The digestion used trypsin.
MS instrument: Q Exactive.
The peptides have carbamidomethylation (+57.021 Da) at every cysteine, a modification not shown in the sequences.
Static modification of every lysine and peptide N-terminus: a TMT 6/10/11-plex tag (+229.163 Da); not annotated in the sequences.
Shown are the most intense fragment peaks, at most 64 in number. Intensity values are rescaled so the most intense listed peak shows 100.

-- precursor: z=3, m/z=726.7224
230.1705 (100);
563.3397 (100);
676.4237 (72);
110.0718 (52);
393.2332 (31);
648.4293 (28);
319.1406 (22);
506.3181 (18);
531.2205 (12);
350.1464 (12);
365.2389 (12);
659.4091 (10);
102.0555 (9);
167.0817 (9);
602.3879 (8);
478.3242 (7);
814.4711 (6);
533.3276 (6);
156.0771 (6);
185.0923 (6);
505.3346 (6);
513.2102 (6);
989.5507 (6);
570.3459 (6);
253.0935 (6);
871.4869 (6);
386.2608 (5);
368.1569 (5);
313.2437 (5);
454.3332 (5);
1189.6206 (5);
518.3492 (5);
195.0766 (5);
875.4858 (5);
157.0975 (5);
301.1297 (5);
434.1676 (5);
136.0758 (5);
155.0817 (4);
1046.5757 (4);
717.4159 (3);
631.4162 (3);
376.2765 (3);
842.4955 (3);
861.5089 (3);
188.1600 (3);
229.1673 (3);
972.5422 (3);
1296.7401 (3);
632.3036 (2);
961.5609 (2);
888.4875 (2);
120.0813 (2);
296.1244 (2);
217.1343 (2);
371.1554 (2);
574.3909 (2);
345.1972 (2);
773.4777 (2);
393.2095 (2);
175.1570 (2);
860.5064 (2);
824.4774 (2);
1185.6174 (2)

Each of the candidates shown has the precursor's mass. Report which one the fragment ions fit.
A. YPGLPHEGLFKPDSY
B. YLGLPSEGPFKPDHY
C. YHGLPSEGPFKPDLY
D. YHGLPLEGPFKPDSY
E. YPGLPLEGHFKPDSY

B.

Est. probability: 99%
Matched peaks: imm. E 102.0555, imm. H 110.0718, imm. F 120.0813, imm. Y 136.0758, internal GP 155.0817, internal PS-CO 157.0975, internal PS-H2O 167.0817, internal PS 185.0923, intact tag 230.1705, internal DH 253.0935, y2-H2O 301.1297, y2 319.1406, internal PDH 350.1464, a1 365.2389, internal PSEG 371.1554, b1 393.2332, y3 434.1676, a2 478.3242, internal FK 505.3346, b2 506.3181, y4-H2O 513.2102, y4 531.2205, b3 563.3397, internal KPD 570.3459, internal PFK 602.3879, a4 648.4293, internal GPFK 659.4091, b4 676.4237, internal FKPD 717.4159, b5 773.4777, internal PFKPD 814.4711, b11 2+ 824.4774, b6-H2O 842.4955, b6 860.5064, a7 961.5609, b7 989.5507, b8 1046.5757, y8 1189.6206